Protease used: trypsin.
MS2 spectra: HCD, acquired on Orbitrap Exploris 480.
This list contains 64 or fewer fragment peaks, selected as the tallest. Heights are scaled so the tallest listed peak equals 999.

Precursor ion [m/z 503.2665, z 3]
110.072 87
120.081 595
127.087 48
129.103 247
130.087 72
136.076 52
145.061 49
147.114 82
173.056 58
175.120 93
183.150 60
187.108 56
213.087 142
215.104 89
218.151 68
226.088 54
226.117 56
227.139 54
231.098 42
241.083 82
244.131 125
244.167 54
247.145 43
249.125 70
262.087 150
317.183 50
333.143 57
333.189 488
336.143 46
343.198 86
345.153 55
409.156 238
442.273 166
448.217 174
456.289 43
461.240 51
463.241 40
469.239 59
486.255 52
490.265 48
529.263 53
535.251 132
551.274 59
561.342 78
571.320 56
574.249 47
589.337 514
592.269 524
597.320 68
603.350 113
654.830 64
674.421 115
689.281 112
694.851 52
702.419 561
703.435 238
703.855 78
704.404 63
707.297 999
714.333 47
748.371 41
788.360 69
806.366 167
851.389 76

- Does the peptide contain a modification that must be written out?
  None to report.

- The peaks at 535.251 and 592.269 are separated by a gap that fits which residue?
  A difference of 57.018 is observed; it matches glycine (G), residue mass 57.021.

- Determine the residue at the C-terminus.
  Arginine (R).

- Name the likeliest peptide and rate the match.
  KDVVFLVDGSDGTR 99%

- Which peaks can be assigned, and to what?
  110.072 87 [n/a]
120.081 595 [F immonium]
127.087 48 [n/a]
129.103 247 [n/a]
130.087 72 [n/a]
136.076 52 [n/a]
145.061 49 [internal-GS]
147.114 82 [n/a]
173.056 58 [internal-DG]
175.120 93 [y1]
183.150 60 [n/a]
187.108 56 [internal-DV-CO]
213.087 142 [n/a]
215.104 89 [internal-DV]
218.151 68 [n/a]
226.088 54 [n/a]
226.117 56 [b2-H2O]
227.139 54 [n/a]
231.098 42 [n/a]
241.083 82 [n/a]
244.131 125 [b2]
244.167 54 [n/a]
247.145 43 [internal-VF]
249.125 70 [n/a]
262.087 150 [n/a]
317.183 50 [n/a]
333.143 57 [n/a]
333.189 488 [y3]
336.143 46 [n/a]
343.198 86 [b3]
345.153 55 [n/a]
409.156 238 [n/a]
442.273 166 [n/a]
448.217 174 [y4]
456.289 43 [n/a]
461.240 51 [internal-DVVF]
463.241 40 [n/a]
469.239 59 [n/a]
486.255 52 [n/a]
490.265 48 [n/a]
529.263 53 [n/a]
535.251 132 [y5]
551.274 59 [n/a]
561.342 78 [a5]
571.320 56 [b5-H2O]
574.249 47 [n/a]
589.337 514 [b5]
592.269 524 [y6]
597.320 68 [n/a]
603.350 113 [n/a]
654.830 64 [n/a]
674.421 115 [n/a]
689.281 112 [y7-H2O]
694.851 52 [n/a]
702.419 561 [b6]
703.435 238 [n/a]
703.855 78 [n/a]
704.404 63 [n/a]
707.297 999 [y7]
714.333 47 [n/a]
748.371 41 [n/a]
788.360 69 [y8-H2O]
806.366 167 [y8]
851.389 76 [n/a]

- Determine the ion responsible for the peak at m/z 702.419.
  At m/z 702.419 the ion is b6, which denotes the first 6 residues (KDVVFL), charge 1+.

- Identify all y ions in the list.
  y1, y3, y4, y5, y6, y7 and y8.

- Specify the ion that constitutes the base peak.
  The peak at m/z 707.297 is assigned to y7, which represents the last 7 residues (DGSDGTR), charge 1+.